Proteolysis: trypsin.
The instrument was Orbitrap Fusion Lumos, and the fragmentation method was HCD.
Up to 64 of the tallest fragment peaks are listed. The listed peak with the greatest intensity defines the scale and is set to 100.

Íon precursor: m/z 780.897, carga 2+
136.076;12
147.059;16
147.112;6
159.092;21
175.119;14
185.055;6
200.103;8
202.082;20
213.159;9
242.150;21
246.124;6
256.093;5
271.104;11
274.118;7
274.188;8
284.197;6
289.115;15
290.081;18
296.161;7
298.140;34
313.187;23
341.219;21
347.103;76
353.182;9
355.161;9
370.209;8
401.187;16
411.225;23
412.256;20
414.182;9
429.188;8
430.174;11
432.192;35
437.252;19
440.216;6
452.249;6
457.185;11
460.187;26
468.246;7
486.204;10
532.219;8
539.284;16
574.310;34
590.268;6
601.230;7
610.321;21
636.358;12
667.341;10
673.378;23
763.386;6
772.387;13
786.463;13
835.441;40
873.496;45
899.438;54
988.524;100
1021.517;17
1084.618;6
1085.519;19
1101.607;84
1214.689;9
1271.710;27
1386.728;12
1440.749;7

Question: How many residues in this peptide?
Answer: A total of 13 residues.

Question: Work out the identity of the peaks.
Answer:
175.12,y1
274.19,y2
437.25,y3
574.31,y4
673.38,y5
786.46,y6
873.50,y7
988.52,y8
1101.61,y9
1214.69,y10
1271.71,y11
636.36,y11++
1386.73,y12
290.08,b2
347.10,b3
460.19,b4
147.06,a1
432.19,a4
772.39,prec-NH3++
213.16,int(LV)
284.20,int(GLI)
136.08,imm. Y

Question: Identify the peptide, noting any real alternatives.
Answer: C[Propionamide]DGLIDSLVHYVR (prob. 0.85)

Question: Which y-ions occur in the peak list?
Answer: y1, y2, y3, y4, y5, y6, y7, y8, y9, y10, y11 and y12.

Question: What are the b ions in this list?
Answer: b2, b3 and b4.

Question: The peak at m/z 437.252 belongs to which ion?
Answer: The m/z 437.252 peak is y3, meaning the last 3 residues (YVR), charge 1+.